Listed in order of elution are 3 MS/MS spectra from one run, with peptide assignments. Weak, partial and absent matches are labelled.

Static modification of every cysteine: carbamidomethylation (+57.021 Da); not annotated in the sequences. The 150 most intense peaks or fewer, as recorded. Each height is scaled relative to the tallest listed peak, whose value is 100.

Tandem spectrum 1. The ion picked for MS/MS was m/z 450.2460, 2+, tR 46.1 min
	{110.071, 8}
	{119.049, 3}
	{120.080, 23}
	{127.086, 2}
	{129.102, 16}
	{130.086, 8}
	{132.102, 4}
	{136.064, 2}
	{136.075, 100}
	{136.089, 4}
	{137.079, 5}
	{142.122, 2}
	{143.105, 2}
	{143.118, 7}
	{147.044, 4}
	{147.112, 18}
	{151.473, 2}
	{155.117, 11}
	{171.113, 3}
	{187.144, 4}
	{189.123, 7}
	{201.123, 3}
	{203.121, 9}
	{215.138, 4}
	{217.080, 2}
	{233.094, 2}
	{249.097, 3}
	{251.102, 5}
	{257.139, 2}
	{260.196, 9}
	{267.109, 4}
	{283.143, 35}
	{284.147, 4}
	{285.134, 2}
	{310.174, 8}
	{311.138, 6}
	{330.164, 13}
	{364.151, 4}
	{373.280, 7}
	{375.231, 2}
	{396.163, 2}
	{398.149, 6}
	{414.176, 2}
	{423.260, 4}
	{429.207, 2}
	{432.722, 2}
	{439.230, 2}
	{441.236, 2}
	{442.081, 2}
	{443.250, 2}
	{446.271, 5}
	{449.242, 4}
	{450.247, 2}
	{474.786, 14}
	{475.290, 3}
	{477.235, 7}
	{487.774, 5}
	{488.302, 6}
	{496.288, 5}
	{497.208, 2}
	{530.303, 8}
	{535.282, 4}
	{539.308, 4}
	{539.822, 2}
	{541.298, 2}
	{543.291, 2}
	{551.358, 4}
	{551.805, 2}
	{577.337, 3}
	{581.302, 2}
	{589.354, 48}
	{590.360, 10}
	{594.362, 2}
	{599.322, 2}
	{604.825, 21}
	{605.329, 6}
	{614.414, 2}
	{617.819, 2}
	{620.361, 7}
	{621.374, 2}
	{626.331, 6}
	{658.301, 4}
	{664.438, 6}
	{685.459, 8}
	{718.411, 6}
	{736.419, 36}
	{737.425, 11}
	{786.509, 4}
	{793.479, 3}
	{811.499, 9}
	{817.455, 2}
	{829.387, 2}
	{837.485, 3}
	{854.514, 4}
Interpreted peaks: [(147.11, "y1"), (260.20, "y2"), (373.28, "y3"), (488.30, "y4"), (589.35, "y5"), (736.42, "y6"), (311.14, "b2"), (129.10, "y1-H2O"), (130.09, "y1-NH3"), (718.41, "y6-H2O"), (283.14, "a2"), (441.24, "prec-H2O 2+"), (450.25, "prec 2+"), (217.08, "internal-TD"), (330.16, "internal-TDI"), (364.15, "internal-FTD"), (443.25, "internal-TDII"), (477.24, "internal-FTDI"), (120.08, "imm(F)"), (136.08, "imm(Y)"), (137.08, "imm(Y) iso1"), (284.15, "a2 iso1"), (590.36, "y5 iso1"), (737.43, "y6 iso1")]
Match: YFTDIIK
Posterior probability: 99%
Calculated mass: 898.4800 Da; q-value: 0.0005; Source protein: Calpain-5 (CAPN5, O15484); Observed mass: 898.477 Da; Order not fixed by the main ion series: none

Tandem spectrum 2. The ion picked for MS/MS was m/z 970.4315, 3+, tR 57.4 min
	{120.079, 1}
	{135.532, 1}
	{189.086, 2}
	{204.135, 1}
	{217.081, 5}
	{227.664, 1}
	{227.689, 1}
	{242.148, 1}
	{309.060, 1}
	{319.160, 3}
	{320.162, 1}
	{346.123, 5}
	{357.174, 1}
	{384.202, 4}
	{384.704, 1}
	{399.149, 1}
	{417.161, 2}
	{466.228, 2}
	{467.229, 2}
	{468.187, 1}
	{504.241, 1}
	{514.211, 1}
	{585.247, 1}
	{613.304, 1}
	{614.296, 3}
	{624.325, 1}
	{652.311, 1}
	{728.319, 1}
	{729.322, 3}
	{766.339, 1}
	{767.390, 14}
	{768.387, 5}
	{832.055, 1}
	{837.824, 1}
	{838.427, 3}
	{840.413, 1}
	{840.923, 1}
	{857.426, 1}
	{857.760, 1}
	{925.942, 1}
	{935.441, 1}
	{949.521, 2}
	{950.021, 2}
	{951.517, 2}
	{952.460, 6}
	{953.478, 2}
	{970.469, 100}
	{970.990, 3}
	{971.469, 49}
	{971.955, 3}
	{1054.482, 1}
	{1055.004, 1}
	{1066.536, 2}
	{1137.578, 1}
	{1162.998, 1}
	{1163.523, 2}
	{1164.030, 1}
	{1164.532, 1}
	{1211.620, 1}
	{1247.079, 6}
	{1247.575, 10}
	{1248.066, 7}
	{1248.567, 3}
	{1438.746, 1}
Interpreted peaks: [(767.39, "y7"), (384.20, "y7 2+"), (838.43, "y8"), (951.52, "y9"), (1066.54, "y10"), (1137.58, "y11"), (1438.75, "y14"), (840.41, "y17 2+"), (925.94, "y20 2+"), (1054.48, "y23 2+"), (1247.08, "y27 2+"), (217.08, "b2"), (346.12, "b3"), (417.16, "b4"), (514.21, "b5"), (585.25, "b6"), (399.15, "b4-H2O"), (189.09, "a2"), (120.08, "imm(F)"), (384.70, "y7 2+ iso1"), (768.39, "y7 iso1"), (1247.58, "y27 2+ iso1"), (1248.07, "y27 2+ iso2"), (1248.57, "y27 2+ iso3")]
Match: SEEAPAGCGAEGGGPGSGPFADLAPGAVHMR
Posterior probability: 90%
Calculated mass: 2908.2868 Da; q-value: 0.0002; Source protein: Ribonuclease P protein subunit p25 (RPP25, Q9BUL9); Observed mass: 2908.273 Da; Order not fixed by the main ion series: S1-E2, G7-C8, G9-E11, P15-S17, G18-F20, P25-R31

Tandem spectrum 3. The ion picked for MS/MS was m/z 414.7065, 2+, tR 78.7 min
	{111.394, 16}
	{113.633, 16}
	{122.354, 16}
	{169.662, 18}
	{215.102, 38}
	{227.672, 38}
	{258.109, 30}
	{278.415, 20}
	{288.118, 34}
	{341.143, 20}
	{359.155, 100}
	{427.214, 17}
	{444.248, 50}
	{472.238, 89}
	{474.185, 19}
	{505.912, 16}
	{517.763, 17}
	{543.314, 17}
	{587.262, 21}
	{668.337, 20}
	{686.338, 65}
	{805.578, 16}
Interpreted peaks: [(288.12, "b3"), (359.16, "b4"), (341.14, "b4-H2O")]
Match: SEAAEPPK
Posterior probability: 75%
Observed mass: 827.398 Da

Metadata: Taxonomy: Homo sapiens. Proteomic analysis of colon biopsy tissue from ulcerative colitis patients, comparing responders and non-responders to infliximab, and severe versus mild disease without infliximab history. The aim is to identify candidate drug targets and predictors of non-response to infliximab. Sample details: material: colon biopsy tissue; clinical group: severe ulcerative colitis; treatment: none (no infliximab history). Cleavage enzyme: trypsin. Fragmentation: HCD; instrument: Orbitrap Exploris 480.